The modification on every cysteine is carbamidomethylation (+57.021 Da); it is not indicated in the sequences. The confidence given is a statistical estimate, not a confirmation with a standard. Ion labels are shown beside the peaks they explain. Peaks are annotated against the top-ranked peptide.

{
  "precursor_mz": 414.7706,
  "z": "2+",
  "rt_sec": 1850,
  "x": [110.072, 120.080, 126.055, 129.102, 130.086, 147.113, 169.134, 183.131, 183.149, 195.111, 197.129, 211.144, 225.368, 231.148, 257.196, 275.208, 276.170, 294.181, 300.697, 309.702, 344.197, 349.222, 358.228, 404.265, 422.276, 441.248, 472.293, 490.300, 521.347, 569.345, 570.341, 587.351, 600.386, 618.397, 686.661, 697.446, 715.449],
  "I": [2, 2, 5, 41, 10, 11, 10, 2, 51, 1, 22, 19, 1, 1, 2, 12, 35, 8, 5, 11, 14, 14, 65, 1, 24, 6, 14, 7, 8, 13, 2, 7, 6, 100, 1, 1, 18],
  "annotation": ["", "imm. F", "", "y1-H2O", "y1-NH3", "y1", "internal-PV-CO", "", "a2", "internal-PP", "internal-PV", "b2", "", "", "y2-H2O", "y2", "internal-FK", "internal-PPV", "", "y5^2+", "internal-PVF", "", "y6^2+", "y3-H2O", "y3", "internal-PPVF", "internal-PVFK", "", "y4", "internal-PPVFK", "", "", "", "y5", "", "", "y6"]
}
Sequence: LPPVFKK
Confidence: confident
Close rivals: -
Modified residues: none
Chemical formula: C42H69N9O8
Precursor error: -0.3 ppm
Bonds covered: 6 of 6
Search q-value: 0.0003
Protein match: 3-ketoacyl-CoA thiolase, mitochondrial (ACAA2, P42765)
Species: Homo sapiens
Precursor neutral mass: 827.527 Da

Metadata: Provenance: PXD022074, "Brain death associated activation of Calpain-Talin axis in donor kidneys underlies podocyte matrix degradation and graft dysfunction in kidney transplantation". Sample: Homo sapiens. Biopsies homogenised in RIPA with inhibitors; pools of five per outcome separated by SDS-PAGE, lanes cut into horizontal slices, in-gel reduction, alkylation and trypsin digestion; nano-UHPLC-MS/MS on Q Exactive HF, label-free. Recorded for this sample: run type: fraction series; material: kidney cortex biopsy, pooled; fraction: gel slice 15. The digestion used trypsin. Instrument = Q Exactive HF.